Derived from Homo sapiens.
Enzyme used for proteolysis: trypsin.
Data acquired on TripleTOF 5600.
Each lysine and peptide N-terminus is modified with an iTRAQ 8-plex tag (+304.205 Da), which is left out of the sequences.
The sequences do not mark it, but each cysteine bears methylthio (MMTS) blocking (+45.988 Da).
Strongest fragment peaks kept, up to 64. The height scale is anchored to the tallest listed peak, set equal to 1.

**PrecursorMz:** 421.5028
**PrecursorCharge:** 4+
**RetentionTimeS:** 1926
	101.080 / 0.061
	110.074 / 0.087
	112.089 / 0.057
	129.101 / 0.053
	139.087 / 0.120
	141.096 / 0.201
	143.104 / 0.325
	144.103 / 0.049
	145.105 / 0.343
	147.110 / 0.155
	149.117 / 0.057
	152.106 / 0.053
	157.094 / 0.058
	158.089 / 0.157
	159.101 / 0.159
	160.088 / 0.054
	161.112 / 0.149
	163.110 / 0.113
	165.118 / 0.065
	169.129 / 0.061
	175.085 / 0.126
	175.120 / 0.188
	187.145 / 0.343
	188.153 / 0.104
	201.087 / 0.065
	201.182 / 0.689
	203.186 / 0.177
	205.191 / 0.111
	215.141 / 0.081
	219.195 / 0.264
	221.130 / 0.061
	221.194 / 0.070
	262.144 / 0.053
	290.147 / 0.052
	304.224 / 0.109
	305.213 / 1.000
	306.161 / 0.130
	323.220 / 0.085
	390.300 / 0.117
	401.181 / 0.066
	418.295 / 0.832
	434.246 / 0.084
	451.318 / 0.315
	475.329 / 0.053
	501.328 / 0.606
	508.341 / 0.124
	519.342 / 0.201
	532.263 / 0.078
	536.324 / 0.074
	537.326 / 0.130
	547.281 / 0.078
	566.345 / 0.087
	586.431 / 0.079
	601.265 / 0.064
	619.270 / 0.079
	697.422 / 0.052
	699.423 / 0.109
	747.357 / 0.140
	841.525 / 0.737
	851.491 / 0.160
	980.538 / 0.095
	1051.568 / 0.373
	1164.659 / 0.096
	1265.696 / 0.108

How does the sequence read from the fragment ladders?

The neutral mass is 1681.982 Da for the 4+ precursor at m/z 421.5028.

y series, C-terminal end first, starting from the mass of water plus a proton (19.018):
y1 451.318: +432.300 = K(+304.21)
y2 566.345: +115.027 = D
y4 851.491: +285.146 = a gap, perhaps E + R, or V + W
y5 980.538: +129.047 = E
y6 1051.568: +71.030 = A
y7 1164.659: +113.091 = L/I
y8 1265.696: +101.037 = T
MH+ exceeds the last y ion by 417.29, corresponding to L/I with the terminal +304.21

b series (read from the N-terminus; start 1.007, a proton):
b1 418.295: +417.288 = L/I with the terminal +304.21
b2 519.342: +101.047 = T

Sequence with mass gaps: LTLAE[gap 285.146]DK. Read L as L or I.

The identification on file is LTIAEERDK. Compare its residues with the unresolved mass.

Gap 285.146 -> ER (285.144)
Calculated mass 1681.982 Da; observed 1681.982 Da.

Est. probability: 0.99
Fragment ions:
305.213: intact tag
418.295: b1
501.328: b2-H2O
1051.568: y6
451.318: y1
519.342: b2
851.491: y4
390.300: a1
1265.696: y8
1164.659: y7
980.538: y5
566.345: y2
401.181: internal ERD